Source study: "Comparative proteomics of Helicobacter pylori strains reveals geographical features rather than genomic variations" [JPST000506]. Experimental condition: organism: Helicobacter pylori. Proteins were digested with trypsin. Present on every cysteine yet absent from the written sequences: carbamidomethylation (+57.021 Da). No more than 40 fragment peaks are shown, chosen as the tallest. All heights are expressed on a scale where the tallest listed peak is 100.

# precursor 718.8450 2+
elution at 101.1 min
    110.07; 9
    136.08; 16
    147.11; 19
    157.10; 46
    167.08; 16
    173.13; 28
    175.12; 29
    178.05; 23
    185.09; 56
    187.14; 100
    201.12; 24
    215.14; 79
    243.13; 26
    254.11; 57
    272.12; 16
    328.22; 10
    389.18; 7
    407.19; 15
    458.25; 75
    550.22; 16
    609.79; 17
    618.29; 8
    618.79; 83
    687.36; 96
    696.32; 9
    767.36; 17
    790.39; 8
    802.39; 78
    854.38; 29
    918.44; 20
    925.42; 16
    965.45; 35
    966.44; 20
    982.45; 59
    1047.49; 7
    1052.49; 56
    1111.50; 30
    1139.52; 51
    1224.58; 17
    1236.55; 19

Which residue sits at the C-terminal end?
Arginine (R).

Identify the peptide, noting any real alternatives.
{"LSPSSYN[Deamidated]TQPWR": "99%"}

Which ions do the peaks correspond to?
y5 = 687.36 | y10 2+ = 618.79 | y6 = 802.39 | y3 = 458.25 | SPS-H2O internal = 254.11 | y8 = 1052.49 | SP internal = 185.09 | y9 = 1139.52 | SP-CO internal = 157.10 | y7 = 965.45 | y1 = 175.12 | a2 = 173.13 | b2 = 201.12 | y10 = 1236.55 | y10-H2O 2+ = 609.79 | immonium Y = 136.08 | SPS internal = 272.12 | SP-H2O internal = 167.08 | PSSYN[Deamidated] internal = 550.22

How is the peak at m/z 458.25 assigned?
m/z 458.25 is due to y3, that is, the last 3 residues (PWR), charge 1+.

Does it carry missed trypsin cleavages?
The peptide contains none.

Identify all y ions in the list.
y1, y3, y5, y6, y7, y8, y9 and y10.

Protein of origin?
NAD(P)H-dependent oxidoreductase (HG562_04815, A0AAE7P5J0, Helicobacter pylori), residues 42 to 53 (not unique: other genes encoding it, 2).